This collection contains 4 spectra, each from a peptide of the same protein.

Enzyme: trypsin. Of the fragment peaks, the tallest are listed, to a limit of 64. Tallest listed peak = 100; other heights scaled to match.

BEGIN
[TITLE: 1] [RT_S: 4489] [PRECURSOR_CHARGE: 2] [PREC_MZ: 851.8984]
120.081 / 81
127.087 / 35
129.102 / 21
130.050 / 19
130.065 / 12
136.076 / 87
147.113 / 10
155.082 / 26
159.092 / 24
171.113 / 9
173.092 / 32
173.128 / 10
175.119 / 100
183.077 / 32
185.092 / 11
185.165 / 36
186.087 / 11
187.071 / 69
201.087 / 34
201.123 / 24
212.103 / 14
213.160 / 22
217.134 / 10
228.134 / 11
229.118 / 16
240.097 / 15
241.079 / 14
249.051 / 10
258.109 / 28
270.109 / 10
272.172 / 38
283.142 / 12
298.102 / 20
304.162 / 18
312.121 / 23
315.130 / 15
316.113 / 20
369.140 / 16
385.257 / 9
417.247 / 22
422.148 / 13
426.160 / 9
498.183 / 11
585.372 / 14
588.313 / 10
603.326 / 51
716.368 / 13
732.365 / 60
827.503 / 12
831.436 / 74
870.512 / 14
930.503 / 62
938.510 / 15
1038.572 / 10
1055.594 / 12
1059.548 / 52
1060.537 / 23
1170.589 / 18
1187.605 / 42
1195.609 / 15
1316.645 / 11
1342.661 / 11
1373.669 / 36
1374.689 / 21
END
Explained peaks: {"y(1)+": 175.119, "y(6)+": 831.436, "int EG": 187.071, "y(7)+": 930.503, "y(5)+": 732.365, "y(8)+": 1059.548, "y(4)+": 603.326, "y(9)+": 1187.605, "y(11)+": 1373.669, "b(2)+": 201.087, "a(2)+": 173.092, "b(2)-H2O+": 183.077, "int EQ": 258.109, "W immonium": 159.092, "int EV-CO": 201.123, "b(3)-H2O+": 312.121, "y(3)+": 417.247, "int EGE-H2O": 298.102, "int EGE": 316.113, "y(9)-NH3+": 1170.589, "y(2)+": 304.162, "b(4)-H2O+": 369.140, "int EV": 229.118, "int EQ-H2O": 240.097, "int GEQ": 315.130, "b(5)-H2O+": 498.183, "y(10)+": 1316.645}
Suggested sequence: EAEGEQEVVEWLER (0.99)

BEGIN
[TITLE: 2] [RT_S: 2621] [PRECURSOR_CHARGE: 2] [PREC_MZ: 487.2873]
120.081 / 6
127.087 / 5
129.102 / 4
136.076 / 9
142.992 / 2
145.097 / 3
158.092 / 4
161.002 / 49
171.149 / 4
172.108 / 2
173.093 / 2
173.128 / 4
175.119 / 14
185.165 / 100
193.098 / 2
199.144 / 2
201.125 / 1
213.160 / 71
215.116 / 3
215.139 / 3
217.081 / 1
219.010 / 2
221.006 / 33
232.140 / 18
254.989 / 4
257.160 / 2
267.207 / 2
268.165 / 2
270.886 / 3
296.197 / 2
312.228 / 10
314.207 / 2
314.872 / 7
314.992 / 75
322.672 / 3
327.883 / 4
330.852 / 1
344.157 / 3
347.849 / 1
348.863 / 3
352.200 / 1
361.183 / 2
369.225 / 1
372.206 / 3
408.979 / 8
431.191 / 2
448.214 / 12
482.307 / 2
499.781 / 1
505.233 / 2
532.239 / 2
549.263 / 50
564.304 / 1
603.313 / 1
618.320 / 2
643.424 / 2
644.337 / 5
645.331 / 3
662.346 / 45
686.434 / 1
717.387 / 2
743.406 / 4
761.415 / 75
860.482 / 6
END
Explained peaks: {"a(2)+": 185.165, "y(7)+": 761.415, "b(2)+": 213.160, "y(5)+": 549.263, "y(6)+": 662.346, "y(2)+": 232.140, "y(1)+": 175.119, "y(4)+": 448.214, "b(3)+": 312.228, "y(8)+": 860.482, "y(6)-H2O+": 644.337, "y(7)-H2O+": 743.406, "y(1)-NH3+": 158.092, "int VV-CO": 171.149, "y(2)-NH3+": 215.116, "int LT": 215.139, "y(7)-H2O++": 372.206, "y(6)-H2O++": 322.672, "y(3)-NH3+": 344.157, "y(3)+": 361.183, "y(4)-NH3+": 431.191, "int VV": 199.144, "y(5)-NH3+": 532.239, "int VLT-H2O": 296.197, "int VLT": 314.207, "int SE": 217.081}
Suggested sequence: LVVLTSEGR (0.99)

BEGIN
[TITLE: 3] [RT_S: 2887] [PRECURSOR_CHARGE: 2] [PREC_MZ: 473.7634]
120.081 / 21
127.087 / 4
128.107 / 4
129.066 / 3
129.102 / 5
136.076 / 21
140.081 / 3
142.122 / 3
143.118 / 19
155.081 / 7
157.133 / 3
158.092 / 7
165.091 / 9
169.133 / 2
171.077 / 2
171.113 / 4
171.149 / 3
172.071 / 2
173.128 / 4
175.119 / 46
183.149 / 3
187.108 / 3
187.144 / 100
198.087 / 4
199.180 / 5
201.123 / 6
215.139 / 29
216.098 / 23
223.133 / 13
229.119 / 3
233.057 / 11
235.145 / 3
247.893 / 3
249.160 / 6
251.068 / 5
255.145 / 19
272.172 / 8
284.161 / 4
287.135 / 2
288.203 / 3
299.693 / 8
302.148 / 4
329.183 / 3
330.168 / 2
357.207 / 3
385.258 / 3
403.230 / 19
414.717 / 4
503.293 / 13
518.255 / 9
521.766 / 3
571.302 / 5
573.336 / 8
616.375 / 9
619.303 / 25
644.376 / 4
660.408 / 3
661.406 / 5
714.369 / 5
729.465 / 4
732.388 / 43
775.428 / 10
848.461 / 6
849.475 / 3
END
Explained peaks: {"a(2)+": 187.144, "y(1)+": 175.119, "y(6)+": 732.388, "b(2)+": 215.139, "y(5)+": 619.303, "y(3)+": 403.230, "y(4)+": 518.255, "y(1)-NH3+": 158.092, "int VE-CO": 201.123, "int VE": 229.119, "int LTD": 330.168, "y(2)-NH3+": 287.135}
Suggested sequence: TLLTDVER (0.99)
Probably co-isolated: TNIISAVAR/2 at m/z 472.78, with b(2)+ 216.098, b(3)+ 329.183, y(5)+ 503.293, y(6)+ 616.375, y(7)+ 729.465

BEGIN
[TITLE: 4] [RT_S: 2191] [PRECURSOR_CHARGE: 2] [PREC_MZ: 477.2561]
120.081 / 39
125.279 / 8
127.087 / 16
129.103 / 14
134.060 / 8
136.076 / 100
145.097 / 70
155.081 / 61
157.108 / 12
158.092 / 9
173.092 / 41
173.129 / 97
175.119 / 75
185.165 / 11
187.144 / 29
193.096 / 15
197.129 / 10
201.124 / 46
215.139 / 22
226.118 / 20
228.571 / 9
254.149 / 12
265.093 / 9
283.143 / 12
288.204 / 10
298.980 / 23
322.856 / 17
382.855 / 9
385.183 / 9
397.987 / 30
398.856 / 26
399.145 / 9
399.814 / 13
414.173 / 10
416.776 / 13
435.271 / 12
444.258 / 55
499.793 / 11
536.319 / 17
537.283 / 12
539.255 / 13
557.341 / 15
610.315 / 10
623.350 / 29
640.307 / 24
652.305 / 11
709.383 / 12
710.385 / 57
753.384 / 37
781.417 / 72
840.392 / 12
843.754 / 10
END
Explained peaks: {"y(1)+": 175.119, "y(7)+": 781.417, "a(2)+": 145.097, "b(2)-H2O+": 155.081, "y(6)+": 710.385, "b(2)+": 173.092, "F immonium": 120.081, "y(5)+": 623.350, "b(3)-H2O+": 226.118, "y(4)+": 536.319, "y(1)-H2O+": 157.108, "y(3)+": 435.271, "y(2)+": 288.204, "y(1)-NH3+": 158.092}
Suggested sequence: ATASSTFLR (0.99)

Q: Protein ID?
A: RCR-type E3 ubiquitin transferase (PTSG_11546, F2TVK2, Salpingoeca rosetta).